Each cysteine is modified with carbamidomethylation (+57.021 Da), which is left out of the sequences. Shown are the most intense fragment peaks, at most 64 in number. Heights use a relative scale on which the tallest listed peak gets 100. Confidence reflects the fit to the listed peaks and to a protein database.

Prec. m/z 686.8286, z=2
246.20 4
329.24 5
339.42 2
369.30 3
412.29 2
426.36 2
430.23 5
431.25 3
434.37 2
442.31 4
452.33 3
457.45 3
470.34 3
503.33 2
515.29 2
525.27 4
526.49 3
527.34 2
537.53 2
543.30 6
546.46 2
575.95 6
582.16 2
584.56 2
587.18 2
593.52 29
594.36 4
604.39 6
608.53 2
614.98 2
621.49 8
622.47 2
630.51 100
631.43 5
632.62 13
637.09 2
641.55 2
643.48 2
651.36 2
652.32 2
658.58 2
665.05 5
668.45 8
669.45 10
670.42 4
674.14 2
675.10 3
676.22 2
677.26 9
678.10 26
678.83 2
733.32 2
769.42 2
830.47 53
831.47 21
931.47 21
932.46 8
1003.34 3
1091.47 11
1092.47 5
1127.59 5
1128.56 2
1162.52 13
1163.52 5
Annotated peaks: 630.51 -> y11 2+, 830.47 -> y7, 678.10 -> p-H2O 2+, 931.47 -> y8, 831.47 -> y7 13C, 1162.52 -> y10, 1091.47 -> y9, 621.49 -> y11-H2O 2+, 932.46 -> y8 13C, 543.30 -> b5, 604.39 -> y5, 1092.47 -> y9 13C, 1163.52 -> y10 13C, 1127.59 -> b10, 246.20 -> y2, 525.27 -> b5-H2O, 442.31 -> b4, 546.46 -> y9 2+, 515.29 -> a5, 769.42 -> b7, 503.33 -> y4, 1128.56 -> b10 13C
Assignment: IPACTPETQEAR 0.99
Mods: only the fixed ones
Formula: C56H93N17O21S
Calculated monoisotopic mass: 1371.6453 Da
Error: -1.9 ppm
Explained intensity: 64%
Protein: Fibropellin-1 (CGI_10027449, K1QDS6)
Location: 1775-1786
Species: Magallana gigas
Measured neutral mass: 1371.643 Da
Residues whose order the peaks leave open: P6-E7, Q9-E10, A11-R12

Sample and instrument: The sample derives from Magallana gigas. Recorded for this sample: material: gill mitochondria; extract: phosphoprotein-enriched mitochondrial proteins. Cleaved with trypsin. Fragment masses are of low resolution, good to about 0.5 m/z.